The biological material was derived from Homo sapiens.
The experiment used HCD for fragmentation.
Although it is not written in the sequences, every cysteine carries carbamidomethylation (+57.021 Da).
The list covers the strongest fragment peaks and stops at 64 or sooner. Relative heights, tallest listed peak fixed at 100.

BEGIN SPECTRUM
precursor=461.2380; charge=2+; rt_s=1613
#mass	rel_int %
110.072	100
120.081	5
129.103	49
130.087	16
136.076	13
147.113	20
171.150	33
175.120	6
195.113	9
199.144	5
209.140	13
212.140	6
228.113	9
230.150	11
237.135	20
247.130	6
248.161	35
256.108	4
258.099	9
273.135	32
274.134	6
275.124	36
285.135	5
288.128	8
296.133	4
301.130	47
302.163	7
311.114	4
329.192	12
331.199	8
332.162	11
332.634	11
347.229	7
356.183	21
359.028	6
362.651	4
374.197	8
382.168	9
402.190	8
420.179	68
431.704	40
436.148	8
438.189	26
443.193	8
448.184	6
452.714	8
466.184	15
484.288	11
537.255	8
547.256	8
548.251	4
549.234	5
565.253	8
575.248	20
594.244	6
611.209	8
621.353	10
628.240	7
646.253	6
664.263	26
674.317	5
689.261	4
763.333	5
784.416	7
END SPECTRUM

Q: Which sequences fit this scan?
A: HYHHVTK
P(correct): 99%

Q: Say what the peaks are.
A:
110.07 → immonium H
420.18 → b3-H2O
129.10 → y1-H2O
301.13 → b2
275.12 → int HH
248.16 → y2
273.14 → a2
438.19 → b3
237.14 → int HV
147.11 → y1
575.25 → b4
130.09 → y1-NH3
209.14 → int HV-CO
136.08 → immonium Y
230.15 → y2-H2O
484.29 → y4
621.35 → y5
288.13 → b4++
374.20 → int HHV
547.26 → a4
537.26 → int YHHV
347.23 → y3
784.42 → y6
247.13 → int HH-CO
674.32 → b5

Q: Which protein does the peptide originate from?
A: Acid-sensing ion channel 1 (ASIC1, P78348), residues 70 to 76.

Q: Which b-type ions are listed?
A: b2, b3, b4 and b5.

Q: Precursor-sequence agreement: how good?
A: That is an error of -0.3 ppm, since the calculated m/z is 461.2381.